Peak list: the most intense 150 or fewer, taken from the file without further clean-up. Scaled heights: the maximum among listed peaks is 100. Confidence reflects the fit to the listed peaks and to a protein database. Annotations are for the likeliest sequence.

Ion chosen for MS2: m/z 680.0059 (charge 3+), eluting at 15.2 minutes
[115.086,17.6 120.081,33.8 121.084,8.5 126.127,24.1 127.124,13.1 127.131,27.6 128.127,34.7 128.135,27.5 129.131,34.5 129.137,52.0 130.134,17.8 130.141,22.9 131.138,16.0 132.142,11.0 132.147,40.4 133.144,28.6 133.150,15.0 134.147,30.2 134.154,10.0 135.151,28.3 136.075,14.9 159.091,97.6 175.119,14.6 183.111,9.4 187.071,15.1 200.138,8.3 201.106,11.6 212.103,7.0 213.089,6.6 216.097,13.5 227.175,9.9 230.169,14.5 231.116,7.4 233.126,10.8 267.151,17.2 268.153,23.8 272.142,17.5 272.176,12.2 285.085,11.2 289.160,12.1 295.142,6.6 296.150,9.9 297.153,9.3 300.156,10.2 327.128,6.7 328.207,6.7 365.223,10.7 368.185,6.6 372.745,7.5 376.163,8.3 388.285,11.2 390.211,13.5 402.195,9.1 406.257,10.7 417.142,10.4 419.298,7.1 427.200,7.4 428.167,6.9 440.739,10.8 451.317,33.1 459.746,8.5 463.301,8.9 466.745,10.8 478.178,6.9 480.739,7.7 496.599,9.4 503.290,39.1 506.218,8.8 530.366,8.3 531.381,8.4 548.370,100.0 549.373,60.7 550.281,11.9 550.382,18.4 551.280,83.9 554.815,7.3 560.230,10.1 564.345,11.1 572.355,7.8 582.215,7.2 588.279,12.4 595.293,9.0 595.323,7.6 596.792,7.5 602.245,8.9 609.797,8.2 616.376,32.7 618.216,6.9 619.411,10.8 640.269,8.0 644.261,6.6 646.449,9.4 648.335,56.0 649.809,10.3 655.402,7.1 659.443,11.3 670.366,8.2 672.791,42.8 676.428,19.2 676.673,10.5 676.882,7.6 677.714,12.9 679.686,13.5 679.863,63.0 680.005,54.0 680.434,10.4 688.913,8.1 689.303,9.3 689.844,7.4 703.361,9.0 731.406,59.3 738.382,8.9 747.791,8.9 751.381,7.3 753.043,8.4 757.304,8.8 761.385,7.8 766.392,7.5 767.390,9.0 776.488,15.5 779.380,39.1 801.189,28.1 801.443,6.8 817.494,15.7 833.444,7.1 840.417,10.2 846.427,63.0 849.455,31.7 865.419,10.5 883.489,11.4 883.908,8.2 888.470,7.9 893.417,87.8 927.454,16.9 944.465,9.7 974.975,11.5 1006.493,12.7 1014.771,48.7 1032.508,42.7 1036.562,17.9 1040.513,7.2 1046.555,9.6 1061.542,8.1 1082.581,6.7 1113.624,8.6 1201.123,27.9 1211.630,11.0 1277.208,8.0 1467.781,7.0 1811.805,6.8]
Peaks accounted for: 126.13: reporter, 127.12: reporter, 127.13: reporter, 128.13: reporter, 128.14: reporter, 129.13: reporter, 129.14: reporter, 130.13: reporter, 130.14: reporter, 131.14: reporter, 132.14: reporter, 132.15: reporter, 133.14: reporter, 133.15: reporter, 134.15: reporter, 134.15: reporter, 135.15: reporter, 159.09: W immonium, 175.12: y1, 289.16: y2, 390.21: y3, 417.14: int. WDD, 503.29: y4, 551.28: b2, 616.38: y5, 648.34: b3, 680.01: parent^3+, 731.41: y6, 751.38: a4, 779.38: b4, 846.43: y7, 865.42: a5, 893.42: b5, 1006.49: b6, 1032.51: y8
Assignment: [TMTpro]-MDPMNIWDDIITNR
Certainty: confident
Chemical formula: C82[13C]7H141N21[15N]2O27S2 | Explained intensity: 44% | Backbone bonds with an ion: 12 of 13 | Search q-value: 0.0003 | Protein match: DNA-dependent protein kinase catalytic subunit (PRKDC, P78527) | Location: 3173-3186 | Organism: Homo sapiens | Observed mass: 2036.996 Da | Stretches of unproven order: M1-D2

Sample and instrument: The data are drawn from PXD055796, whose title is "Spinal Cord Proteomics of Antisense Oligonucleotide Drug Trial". Species of origin: Homo sapiens. Sample details: run type: fraction series; material: spinal cord tissue; extract: high-pH reversed-phase peptide fraction; fraction: 87. The protease used was trypsin. Setup: Orbitrap Astral, HCD.